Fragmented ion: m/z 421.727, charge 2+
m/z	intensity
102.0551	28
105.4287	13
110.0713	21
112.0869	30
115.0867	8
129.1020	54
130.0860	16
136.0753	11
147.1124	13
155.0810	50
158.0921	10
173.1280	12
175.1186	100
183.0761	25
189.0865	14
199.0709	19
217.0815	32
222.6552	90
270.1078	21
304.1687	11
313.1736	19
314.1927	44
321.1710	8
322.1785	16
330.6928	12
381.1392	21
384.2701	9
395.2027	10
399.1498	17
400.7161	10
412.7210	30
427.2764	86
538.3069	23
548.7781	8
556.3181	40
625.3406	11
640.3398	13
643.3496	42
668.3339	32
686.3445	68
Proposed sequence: [Gln->pyro-Glu]-QASELRR, probability 95%
Share of listed intensity explained: 62%; Cleavages seen: 4 of 6; From protein: Xin actin-binding repeat-containing protein 1 (XIRP1, Q702N8); Location: 50-56; Observed mass: 841.439 Da; Order not fixed by the main ion series: Q1-A2, L5-R6
Peak assignments:
102.0551  E immonium
112.0869  R-NH3 immonium
155.0810  a2
158.0921  y1-NH3
175.1186  y1
183.0761  b2
189.0865  int(SE-CO)
199.0709  int(SE-H2O)
217.0815  int(SE)
270.1078  b3
314.1927  y2-NH3
322.1785  y5-NH3 2+
330.6928  y5 2+
381.1392  b4-H2O
399.1498  b4
412.7210  p-H2O 2+
427.2764  y3-NH3
556.3181  y4-NH3
640.3398  a6
643.3496  y5-NH3
668.3339  b6

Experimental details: Organism of origin: Homo sapiens. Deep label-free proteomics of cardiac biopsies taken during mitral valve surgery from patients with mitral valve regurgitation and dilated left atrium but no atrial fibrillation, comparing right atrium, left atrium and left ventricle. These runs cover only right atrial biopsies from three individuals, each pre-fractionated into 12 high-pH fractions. The sample: material: right atrium biopsy; clinical group: mitral valve regurgitation; fraction: 11. Protease: trypsin. The peptide ions were fragmented by HCD; the mass spectrometer was Q Exactive.